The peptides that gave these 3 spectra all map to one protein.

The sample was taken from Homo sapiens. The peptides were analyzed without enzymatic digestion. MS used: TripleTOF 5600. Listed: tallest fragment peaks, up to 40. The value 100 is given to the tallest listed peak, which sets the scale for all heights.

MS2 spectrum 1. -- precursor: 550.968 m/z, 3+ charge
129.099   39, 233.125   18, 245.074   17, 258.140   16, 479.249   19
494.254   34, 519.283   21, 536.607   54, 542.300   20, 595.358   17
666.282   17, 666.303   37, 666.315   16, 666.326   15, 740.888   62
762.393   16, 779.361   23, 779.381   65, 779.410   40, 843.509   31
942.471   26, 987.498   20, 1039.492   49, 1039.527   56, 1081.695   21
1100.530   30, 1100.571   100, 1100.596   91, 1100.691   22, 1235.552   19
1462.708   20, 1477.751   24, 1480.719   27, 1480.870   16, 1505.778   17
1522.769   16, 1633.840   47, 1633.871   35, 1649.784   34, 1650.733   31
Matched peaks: {"y5": 666.32, "y6 +L": 779.38, "y7 +Y": 942.47, "y8 +P": 1039.53, "y12": 1522.77, "b9": 1100.60, "y2-NH3": 258.14, "y12-NH3": 1505.78, "b5-NH3": 595.36, "b9-NH3++": 542.30}
Interpretation: KQKVQPYLDEFQK
ID confidence: 0.99

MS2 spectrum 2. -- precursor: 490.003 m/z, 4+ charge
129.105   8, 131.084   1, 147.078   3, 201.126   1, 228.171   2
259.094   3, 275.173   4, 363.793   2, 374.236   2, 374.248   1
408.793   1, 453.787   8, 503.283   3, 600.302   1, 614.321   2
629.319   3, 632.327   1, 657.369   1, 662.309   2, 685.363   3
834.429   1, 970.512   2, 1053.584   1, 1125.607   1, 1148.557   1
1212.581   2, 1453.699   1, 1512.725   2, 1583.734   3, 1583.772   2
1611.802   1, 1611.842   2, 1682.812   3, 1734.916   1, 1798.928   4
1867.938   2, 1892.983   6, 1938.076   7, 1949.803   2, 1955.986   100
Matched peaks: {"y1 +Q": 147.08, "y2 +K": 275.17, "y3 +V": 374.24, "y4 +E": 503.28, "y5 +E": 632.33, "y9": 1125.61, "y14": 1798.93, "y14+++": 600.30, "y15+++ +S": 629.32, "b6": 685.36, "b10": 1212.58, "b13 +LEE": 1583.73, "b14 +V": 1682.81, "y5-H2O": 614.32, "y8-H2O": 970.51, "y12-NH3": 1512.73, "y14-CH4SO": 1734.92, "y15-H2O": 1867.94, "a2": 131.08, "a6": 657.37}
Interpretation: ASLRQEM[+15.9949]HKDLEEVKQ
ID confidence: 0.99

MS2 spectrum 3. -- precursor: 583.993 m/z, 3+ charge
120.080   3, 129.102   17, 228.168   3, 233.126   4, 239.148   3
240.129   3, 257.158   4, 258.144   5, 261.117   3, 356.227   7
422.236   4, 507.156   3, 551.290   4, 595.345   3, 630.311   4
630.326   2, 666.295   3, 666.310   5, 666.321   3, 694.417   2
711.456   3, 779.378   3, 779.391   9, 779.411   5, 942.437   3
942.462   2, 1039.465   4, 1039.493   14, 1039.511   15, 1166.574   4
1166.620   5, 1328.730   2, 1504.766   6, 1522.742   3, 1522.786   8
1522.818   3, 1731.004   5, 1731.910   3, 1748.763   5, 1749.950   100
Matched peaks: {"y3 +FQK": 422.24, "y4 +E": 551.29, "y5 +D": 666.31, "y6 +L": 779.39, "y7 +Y": 942.46, "y8 +P": 1039.51, "y12": 1522.79, "b2 +VK": 228.17, "b3 +Q": 356.23, "b6 +KVQ": 711.46, "b11": 1328.73, "y1-H2O": 129.10, "y2-NH3": 258.14, "y12-H2O": 1504.77, "b6-NH3": 694.42, "p": 1749.95, "imm. F": 120.08}
Interpretation: VKQKVQPYLDEFQK
ID confidence: 0.99

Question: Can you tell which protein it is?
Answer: Apolipoprotein A-I (APOA1, P15497, Bos taurus).

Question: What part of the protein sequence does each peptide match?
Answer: ASLRQEMHKDLEEVKQ (103-118), VKQKVQPYLDEFQK (116-129), KQKVQPYLDEFQK (117-129).

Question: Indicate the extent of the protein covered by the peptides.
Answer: Covered residues: 27/265 (10%).